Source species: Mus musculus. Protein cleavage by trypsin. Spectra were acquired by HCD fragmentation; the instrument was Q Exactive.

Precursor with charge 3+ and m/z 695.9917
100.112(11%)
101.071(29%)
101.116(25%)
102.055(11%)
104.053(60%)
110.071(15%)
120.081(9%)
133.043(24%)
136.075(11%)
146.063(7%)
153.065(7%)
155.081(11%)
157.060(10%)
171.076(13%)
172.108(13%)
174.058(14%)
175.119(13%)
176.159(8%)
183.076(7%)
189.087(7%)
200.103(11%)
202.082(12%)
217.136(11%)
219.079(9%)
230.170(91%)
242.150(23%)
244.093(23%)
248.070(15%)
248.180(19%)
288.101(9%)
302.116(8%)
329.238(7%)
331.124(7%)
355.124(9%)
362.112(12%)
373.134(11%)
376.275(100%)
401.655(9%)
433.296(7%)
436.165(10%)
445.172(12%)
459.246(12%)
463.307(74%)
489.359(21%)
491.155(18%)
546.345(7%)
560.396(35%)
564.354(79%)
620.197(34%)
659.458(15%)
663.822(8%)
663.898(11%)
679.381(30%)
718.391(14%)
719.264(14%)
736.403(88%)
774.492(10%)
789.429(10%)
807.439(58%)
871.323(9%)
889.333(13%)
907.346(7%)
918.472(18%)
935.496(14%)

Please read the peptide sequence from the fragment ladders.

The precursor at m/z 695.9917 with charge 3+ has a neutral mass of 2084.953 Da.

y ladder, starting at 19.018 for water plus a proton, read from the C-terminus:
y1 376.275: +357.257 = K(+229.16)
y2 463.307: +87.032 = S
y3 564.354: +101.047 = T
y4 679.381: +115.027 = D
y5 736.403: +57.022 = G
y6 807.439: +71.036 = A
y7 935.496: +128.057 = Q
Spacing between the final y ion and MH+: 1150.46 = a gap of unknown composition

b ions, from the N-terminus, starting at a proton (1.007):
b2 248.070: +247.063 = a gap (could be C(+57.02) + S, in either order)
b3 362.112: +114.042 = N
b4 491.155: +129.043 = E
b5 620.197: +129.042 = E
b6 719.264: +99.067 = V
b8 907.346: +188.082 = a gap (could be S + T, in either order)

Between the cleavages of b 907.346 and y 935.496, by the precursor mass: 244.13 = a gap (could be F + P, or L/I + M, in either order)

Together the steps give <247.063>NEEV<188.082><244.13>QAGDTSK[TMT6plex], with each open stretch written as its mass.

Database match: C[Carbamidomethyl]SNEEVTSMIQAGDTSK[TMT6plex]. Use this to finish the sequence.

- C[Carbamidomethyl]S: calculated 247.063, observed 247.063
- TS: calculated 188.080, observed 188.082
- MI: calculated 244.125, observed 244.13
Whole peptide: calculated 2084.956 Da, measured 2084.953.

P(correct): 0.99
Peak assignments: 101.071: immonium Q, 102.055: immonium E, 104.053: immonium M, 133.043: a1, 171.076: int. TS-18, 172.108: int. QA-28, 189.087: int. TS, 200.103: int. QA, 202.082: int. SN, 219.079: int. SM, 230.170: tag ion, 242.150: int. IQ, 244.093: int. NE, 248.070: b2, 331.124: int. SNE, 355.124: int. NEE-18, 362.112: b3, 373.134: int. NEE, 376.275: y1, 459.246: y7-18^2, 463.307: y2, 491.155: b4, 546.345: y3-18, 564.354: y3, 620.197: b5, 679.381: y4, 718.391: y5-18, 719.264: b6, 736.403: y5, 789.429: y6-18, 807.439: y6, 889.333: b8-18, 907.346: b8, 918.472: y7-17, 935.496: y7